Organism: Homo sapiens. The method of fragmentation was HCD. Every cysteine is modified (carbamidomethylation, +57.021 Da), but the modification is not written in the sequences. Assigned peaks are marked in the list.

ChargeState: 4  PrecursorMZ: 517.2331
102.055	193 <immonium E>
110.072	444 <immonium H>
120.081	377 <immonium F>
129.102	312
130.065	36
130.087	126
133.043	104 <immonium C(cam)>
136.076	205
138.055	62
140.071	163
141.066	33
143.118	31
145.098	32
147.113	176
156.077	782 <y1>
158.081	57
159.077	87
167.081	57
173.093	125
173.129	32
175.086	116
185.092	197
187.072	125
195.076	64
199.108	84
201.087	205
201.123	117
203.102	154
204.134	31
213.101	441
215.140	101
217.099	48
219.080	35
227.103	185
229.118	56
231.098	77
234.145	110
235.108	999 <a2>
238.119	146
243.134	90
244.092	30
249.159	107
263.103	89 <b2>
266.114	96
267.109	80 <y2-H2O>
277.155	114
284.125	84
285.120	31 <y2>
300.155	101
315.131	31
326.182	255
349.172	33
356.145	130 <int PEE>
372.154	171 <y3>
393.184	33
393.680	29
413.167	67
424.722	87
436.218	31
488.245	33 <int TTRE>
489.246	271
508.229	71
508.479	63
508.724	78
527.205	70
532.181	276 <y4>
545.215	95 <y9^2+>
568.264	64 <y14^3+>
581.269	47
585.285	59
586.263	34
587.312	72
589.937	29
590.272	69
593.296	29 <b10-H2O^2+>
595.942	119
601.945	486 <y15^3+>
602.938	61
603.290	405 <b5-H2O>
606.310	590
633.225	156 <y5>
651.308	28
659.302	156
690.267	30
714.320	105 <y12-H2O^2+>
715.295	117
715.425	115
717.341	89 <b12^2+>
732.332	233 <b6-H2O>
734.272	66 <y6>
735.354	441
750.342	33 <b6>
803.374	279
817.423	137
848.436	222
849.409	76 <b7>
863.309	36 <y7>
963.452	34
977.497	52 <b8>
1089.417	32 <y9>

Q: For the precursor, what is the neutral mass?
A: Neutral mass = 4 × (m/z − 1.00728) = 2064.903 Da.

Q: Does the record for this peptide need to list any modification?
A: No, none.

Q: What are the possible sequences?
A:
1) DFTTREVKPEETTCSEH - 99%
Probably co-isolated: ADLEGSLDSK (2+), giving 147.11 = y1; 187.07 = b2; 234.15 = y2; 300.16 = b3; 349.17 = y3; 606.31 = y6; 735.35 = y7; 848.44 = y8